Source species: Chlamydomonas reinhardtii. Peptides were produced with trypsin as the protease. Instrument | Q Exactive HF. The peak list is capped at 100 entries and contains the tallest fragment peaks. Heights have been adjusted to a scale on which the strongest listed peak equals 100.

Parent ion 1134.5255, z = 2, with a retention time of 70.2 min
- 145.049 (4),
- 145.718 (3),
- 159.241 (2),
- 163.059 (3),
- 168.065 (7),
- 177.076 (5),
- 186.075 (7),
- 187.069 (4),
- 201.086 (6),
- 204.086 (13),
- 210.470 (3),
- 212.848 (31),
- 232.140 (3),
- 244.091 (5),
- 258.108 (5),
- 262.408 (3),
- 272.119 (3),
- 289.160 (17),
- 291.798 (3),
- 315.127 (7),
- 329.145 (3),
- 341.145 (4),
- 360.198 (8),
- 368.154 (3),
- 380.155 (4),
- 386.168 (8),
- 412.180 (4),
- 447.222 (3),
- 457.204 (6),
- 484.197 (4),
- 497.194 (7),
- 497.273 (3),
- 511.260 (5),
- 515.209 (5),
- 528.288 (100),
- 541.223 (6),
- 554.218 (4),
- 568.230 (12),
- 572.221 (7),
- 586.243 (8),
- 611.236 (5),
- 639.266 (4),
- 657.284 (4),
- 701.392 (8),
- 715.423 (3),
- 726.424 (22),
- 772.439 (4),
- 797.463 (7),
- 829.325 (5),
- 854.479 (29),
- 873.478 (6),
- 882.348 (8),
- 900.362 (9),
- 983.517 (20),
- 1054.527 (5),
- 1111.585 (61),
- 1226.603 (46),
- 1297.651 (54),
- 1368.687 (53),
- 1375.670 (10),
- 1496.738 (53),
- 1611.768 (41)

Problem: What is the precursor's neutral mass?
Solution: Evaluating 2 × (m/z − 1.00728) gives 2267.036 Da.

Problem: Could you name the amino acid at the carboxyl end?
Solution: Residue: arginine (R).

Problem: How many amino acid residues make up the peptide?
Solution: 26 amino acid residues.

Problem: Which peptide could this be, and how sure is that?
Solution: AEAGEGAADGAAADGAEGAK(but)PAAGGR - probable, 85% / other - unlikely, 15%

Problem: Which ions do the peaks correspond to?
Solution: 528.288: y6; 1111.585: y12; 1297.651: y14; 1368.687: y15; 1496.738: y17; 1226.603: y13; 1611.768: y18; 854.479: y9; 726.424: y7; 983.517: y10; 289.160: y3; 568.230: b7-18; 900.362: b11; 586.243: b7; 360.198: y4; 882.348: b11-18; 315.127: AGEG internal; 497.194: b6-18; 797.463: y8; 201.086: b2; 829.325: b10; 258.108: EAG internal; 511.260: y6-17; 515.209: b6; 244.091: GEG internal; 187.069: GE internal; 639.266: b8-18; 657.284: b8; 272.119: b3; 329.145: b4; 232.140: y2

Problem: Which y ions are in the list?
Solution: y2, y3, y4, y6, y7, y8, y9, y10, y12, y13, y14, y15, y17 and y18.

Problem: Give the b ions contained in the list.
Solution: b2, b3, b4, b6, b7, b8, b10 and b11.

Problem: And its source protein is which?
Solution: C2H2-type domain-containing protein (CHLRE_03g152150v5, A8J2L0), residues 170 to 195.

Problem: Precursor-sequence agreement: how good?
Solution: Using the theoretical m/z of 1134.5280, one obtains an error of -2.2 ppm.